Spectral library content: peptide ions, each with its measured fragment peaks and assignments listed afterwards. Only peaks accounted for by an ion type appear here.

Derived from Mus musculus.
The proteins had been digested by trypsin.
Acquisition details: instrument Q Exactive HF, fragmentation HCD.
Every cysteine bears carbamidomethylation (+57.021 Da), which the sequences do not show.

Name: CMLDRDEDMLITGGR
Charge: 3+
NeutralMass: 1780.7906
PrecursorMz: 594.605
#Peak m/z | Height [%] | ion
133.043 | 19 | a1
158.093 | 30 | y1-NH3
175.119 | 40 | y1
187.144 | 8 | internal IT-CO
215.114 | 7 | y2-NH3
215.140 | 7 | internal IT
264.084 | 17 | a2
272.135 | 16 | y3-NH3
289.162 | 24 | y3
292.078 | 11 | b2
373.184 | 20 | y4-NH3
390.210 | 100 | y4
405.163 | 9 | b3
500.246 | 7 | internal LDRD
503.294 | 89 | y5
516.206 | 12 | internal DRDE
518.199 | 8 | b8++
616.379 | 35 | y6
747.418 | 16 | y7
862.450 | 7 | y8
1018.363 | 22 | b8-NH3
1035.390 | 88 | b8
1166.432 | 33 | b9
1279.511 | 7 | b10
ID confidence: 0.99

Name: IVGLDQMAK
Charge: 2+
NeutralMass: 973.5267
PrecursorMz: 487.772
#Peak m/z | Height [%] | ion
129.103 | 37 | y1-H2O
130.087 | 17 | y1-NH3
147.113 | 38 | y1
185.165 | 100 | a2
200.140 | 74 | y2-H2O
201.124 | 7 | y2-NH3
213.160 | 15 | b2
218.150 | 14 | y2
242.186 | 6 | a3
270.182 | 7 | b3
286.140 | 13 | internal GLD
331.143 | 4 | internal QMA
349.191 | 19 | y3
357.177 | 7 | internal LDQ
375.134 | 9 | internal DQM
385.209 | 3 | internal VGLD
414.199 | 11 | internal GLDQ
459.239 | 8 | y4-H2O
460.222 | 16 | y4-NH3
477.250 | 13 | y4
592.277 | 18 | y5
705.361 | 5 | y6
762.383 | 72 | y7
861.451 | 16 | y8
ID confidence: 0.99

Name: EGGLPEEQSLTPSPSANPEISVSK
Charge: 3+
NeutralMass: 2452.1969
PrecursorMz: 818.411
#Peak m/z | Height [%] | ion
129.103 | 38 | y1-H2O
147.113 | 16 | y1
169.061 | 25 | b2-H2O
234.145 | 36 | y2
244.093 | 42 | b3
329.182 | 31 | a4
357.177 | 14 | b4
420.245 | 43 | y4
533.330 | 24 | y5
564.801 | 32 | y11++
759.426 | 100 | y7
873.468 | 28 | y8
944.507 | 27 | y9
1031.538 | 35 | y10
1128.592 | 61 | y11
1215.620 | 16 | y12
1312.675 | 49 | y13
ID confidence: 0.99